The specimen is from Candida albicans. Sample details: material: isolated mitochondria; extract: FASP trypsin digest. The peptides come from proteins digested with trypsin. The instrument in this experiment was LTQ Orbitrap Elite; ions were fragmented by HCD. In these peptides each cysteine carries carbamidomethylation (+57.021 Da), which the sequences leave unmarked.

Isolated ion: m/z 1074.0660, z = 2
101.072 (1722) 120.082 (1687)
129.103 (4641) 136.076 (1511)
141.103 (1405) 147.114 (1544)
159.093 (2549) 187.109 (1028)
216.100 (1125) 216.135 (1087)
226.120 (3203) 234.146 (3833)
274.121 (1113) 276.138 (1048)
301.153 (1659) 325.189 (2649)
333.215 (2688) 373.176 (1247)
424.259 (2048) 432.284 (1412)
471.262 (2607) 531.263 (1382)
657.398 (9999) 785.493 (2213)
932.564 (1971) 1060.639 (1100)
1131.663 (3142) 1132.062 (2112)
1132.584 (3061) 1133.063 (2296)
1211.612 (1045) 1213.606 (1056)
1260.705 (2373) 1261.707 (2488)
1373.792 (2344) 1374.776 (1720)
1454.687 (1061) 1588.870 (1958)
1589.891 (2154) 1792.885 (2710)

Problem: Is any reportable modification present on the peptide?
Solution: The answer is no.

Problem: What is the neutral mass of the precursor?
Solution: It comes to 2146.117 Da, via (m/z − 1.00728) × 2.

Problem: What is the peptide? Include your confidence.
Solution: VGESWSQLEAQFKPQVVSK
Conf.: confident, 99%

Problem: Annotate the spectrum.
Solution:
| m/z | ion |
|---|---|
| 101.072 | imm Q |
| 120.082 | imm F |
| 129.103 | a(2) |
| 147.114 | y(1) |
| 159.093 | imm W |
| 187.109 | internal-VS |
| 216.100 | internal-SQ |
| 216.135 | y(2)-H2O |
| 226.120 | internal-PQ |
| 234.146 | y(2) |
| 274.121 | internal-SW |
| 276.138 | internal-QF |
| 325.189 | internal-PQV |
| 333.215 | y(3) |
| 373.176 | b(4) |
| 424.259 | internal-PQVV |
| 432.284 | y(4) |
| 657.398 | y(6) |
| 785.493 | y(7) |
| 932.564 | y(8) |
| 1131.663 | y(10) |
| 1260.705 | y(11) |
| 1261.707 | y(11) isotope |
| 1373.792 | y(12) |
| 1588.870 | y(14) |

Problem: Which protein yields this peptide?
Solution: Phosphatidylinositol-binding protein (CAALFM_C604100WA, A0A1D8PQC2), residues 98 to 116.

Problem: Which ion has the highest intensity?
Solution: The peak at m/z 657.398 is the ion y(6), which here means the last 6 residues (PQVVSK), charge 1+.

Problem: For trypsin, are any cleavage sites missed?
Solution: Count: 0.